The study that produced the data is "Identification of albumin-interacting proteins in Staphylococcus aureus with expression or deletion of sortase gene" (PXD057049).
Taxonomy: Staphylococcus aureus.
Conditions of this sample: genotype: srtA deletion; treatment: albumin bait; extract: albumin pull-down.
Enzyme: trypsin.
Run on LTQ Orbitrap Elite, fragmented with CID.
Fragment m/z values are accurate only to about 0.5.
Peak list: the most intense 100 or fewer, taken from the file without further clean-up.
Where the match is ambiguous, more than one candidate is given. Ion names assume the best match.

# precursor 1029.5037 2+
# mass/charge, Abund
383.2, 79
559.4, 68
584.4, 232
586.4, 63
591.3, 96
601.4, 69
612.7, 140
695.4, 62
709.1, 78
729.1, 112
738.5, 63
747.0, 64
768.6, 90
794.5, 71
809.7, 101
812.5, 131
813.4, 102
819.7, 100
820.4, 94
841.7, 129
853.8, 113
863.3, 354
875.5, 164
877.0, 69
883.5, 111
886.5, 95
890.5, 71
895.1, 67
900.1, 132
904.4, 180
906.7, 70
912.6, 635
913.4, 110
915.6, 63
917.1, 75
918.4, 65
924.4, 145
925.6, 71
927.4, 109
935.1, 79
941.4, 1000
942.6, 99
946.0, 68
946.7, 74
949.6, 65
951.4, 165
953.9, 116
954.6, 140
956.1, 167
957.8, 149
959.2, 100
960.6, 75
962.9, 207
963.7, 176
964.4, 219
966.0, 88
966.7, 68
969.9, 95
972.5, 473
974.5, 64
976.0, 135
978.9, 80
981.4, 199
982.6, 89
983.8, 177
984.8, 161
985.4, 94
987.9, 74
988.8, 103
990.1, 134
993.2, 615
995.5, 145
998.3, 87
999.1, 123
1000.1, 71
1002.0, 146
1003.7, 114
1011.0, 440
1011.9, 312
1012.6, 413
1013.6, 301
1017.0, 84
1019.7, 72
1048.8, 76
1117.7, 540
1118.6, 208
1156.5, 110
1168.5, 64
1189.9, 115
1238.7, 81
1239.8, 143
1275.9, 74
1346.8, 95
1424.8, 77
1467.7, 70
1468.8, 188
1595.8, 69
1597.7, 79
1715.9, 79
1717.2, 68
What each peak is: {"941.4": "b8", "912.6": "b16(2+)", "1117.7": "y10", "1012.6": "b9", "863.3": "b15(2+)", "1013.6": "b9 M+1", "584.4": "b5", "1118.6": "y10 M+1", "924.4": "b8-NH3", "995.5": "b9-NH3", "591.3": "y5", "1346.8": "y12", "820.4": "y7", "1238.7": "b11", "1715.9": "y15", "925.6": "b8-NH3 M+1", "1467.7": "b13", "1595.8": "b14", "559.4": "y10(2+)", "949.6": "y8", "695.4": "b6-NH3"}
Peptide call: KVDLQQNDAPETQKEVTD
ID confidence: 0.99
Alternatives: none
Modifications: none | Chemical formula: C85H140N24O35 | Precursor mass error: +0.8 ppm | Explained intensity: 33% | Observed mass: 2056.993 Da | Order not fixed by the main ion series: K1-D3, L4-Q5, N7-D8, T12-Q13, T17-D18